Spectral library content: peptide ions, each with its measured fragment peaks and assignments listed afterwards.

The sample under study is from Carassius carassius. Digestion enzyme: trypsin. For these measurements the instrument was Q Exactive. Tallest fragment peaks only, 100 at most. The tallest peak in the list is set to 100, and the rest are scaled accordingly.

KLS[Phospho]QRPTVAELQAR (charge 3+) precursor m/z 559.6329
162.356 1
175.119 4 y1
242.185 2 b2
266.148 1
418.593 1
456.532 1
487.297 4 y4
492.775 1 y9 2+
501.274 2
510.274 6
546.787 2
570.826 1 y10 2+
603.343 1
616.341 5 y5
649.409 4
653.333 1
656.365 1
683.365 1
687.375 6 y6
699.205 2
731.385 1
732.378 2
779.414 2
787.431 1
984.542 9 y9
985.740 1
1018.536 14
1250.948 2
1268.703 17 y11
1304.655 3
1337.727 50 y12-H3PO4
1450.807 71 y13-H3PO4
1478.790 5
1561.880 33
1578.907 100
1659.870 5
1676.886 38 p
Assignment confidence: 99%